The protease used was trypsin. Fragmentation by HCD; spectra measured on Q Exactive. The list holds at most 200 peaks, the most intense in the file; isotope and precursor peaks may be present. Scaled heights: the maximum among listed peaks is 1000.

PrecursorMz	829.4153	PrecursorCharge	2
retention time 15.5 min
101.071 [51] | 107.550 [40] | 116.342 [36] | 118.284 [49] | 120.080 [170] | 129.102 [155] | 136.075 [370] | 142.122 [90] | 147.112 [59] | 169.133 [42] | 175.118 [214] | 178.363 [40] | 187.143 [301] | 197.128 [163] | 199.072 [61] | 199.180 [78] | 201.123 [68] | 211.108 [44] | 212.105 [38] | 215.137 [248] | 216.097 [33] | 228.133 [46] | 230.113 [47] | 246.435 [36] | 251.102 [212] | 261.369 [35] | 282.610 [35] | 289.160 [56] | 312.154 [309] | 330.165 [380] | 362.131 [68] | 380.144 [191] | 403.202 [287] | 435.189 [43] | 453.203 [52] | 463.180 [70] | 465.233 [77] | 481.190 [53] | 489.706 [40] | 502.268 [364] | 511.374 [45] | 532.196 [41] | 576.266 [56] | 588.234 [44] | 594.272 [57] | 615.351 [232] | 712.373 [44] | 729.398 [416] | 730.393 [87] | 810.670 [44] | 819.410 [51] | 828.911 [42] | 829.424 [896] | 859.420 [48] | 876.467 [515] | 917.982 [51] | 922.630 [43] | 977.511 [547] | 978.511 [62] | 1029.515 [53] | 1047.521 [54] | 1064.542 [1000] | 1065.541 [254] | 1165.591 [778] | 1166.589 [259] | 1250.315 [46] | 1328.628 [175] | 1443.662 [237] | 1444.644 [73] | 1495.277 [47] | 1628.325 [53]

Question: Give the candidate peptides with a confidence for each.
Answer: LTDYTSTFNIVNNR
Probability: 99%

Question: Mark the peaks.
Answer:
120.080,Imm-F
136.075,Imm-Y
175.118,y1
187.143,a2
197.128,b2-H2O
215.137,b2
228.133,internal NI
289.160,y2
312.154,b3-H2O
330.165,b3
362.131,internal TDY-H2O
380.144,internal TDY
403.202,y3
481.190,internal TDYT
502.268,y4
576.266,b5-H2O
594.272,b5
615.351,y5
712.373,y6-NH3
729.398,y6
876.467,y7
977.511,y8
978.511,y8 isotope
1047.521,y9-NH3
1064.542,y9
1065.541,y9 isotope
1165.591,y10
1166.589,y10 isotope
1443.662,y12

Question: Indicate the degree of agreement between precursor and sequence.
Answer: m/z calculated: 829.4127. Resulting error: +3.2 ppm.

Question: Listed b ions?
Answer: b2, b3 and b5.

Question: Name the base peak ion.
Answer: m/z 1064.542 is identified as y9, representing the last 9 residues (STFNIVNNR), charge 1+.